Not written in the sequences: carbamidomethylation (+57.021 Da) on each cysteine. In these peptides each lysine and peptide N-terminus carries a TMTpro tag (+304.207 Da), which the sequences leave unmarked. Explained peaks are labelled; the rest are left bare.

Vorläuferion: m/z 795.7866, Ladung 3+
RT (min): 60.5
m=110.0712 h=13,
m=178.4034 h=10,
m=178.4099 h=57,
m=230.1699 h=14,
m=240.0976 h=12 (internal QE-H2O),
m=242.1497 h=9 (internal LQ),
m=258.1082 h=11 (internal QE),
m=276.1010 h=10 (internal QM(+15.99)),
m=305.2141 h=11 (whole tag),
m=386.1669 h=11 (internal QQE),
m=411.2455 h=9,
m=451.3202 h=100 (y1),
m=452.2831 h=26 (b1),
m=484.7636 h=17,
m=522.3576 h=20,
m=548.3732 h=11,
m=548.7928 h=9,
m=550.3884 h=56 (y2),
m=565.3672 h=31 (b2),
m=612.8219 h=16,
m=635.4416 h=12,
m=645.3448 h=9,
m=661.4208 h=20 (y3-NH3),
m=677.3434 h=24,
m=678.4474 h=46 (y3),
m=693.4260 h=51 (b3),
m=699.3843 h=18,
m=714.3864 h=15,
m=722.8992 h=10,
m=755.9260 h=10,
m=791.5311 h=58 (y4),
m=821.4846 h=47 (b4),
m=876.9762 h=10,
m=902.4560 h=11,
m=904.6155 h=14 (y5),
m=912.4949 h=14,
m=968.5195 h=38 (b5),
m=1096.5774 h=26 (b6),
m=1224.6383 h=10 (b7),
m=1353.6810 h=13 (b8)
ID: FLQQM(+15.99)QQEQIIQVK, 99%
Formula: C94[13C]14H179N23[15N]4O30S
Calculated mass: 2384.3383 Da
Matched intensity: 66%
Protein's organism: Homo sapiens
Neutral mass: 2384.338 Da

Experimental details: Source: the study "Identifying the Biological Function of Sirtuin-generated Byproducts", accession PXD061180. Source species: Homo sapiens. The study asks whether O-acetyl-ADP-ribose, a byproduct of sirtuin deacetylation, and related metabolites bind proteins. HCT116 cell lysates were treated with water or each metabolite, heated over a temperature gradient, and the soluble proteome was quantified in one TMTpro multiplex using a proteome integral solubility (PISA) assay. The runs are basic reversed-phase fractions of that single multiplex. Sample conditions: strain: HCT116; material: cell lysate; extract: soluble fraction after 48-58 °C heat gradient; multiplexed treatments: water control, O-acetyl-ADP-ribose, ADP-ribose, nicotinamide, NAD, AMP (1 mM each). The enzyme used for digestion was trypsin. For these measurements the instrument was Orbitrap Fusion Lumos and fragmentation was done by HCD.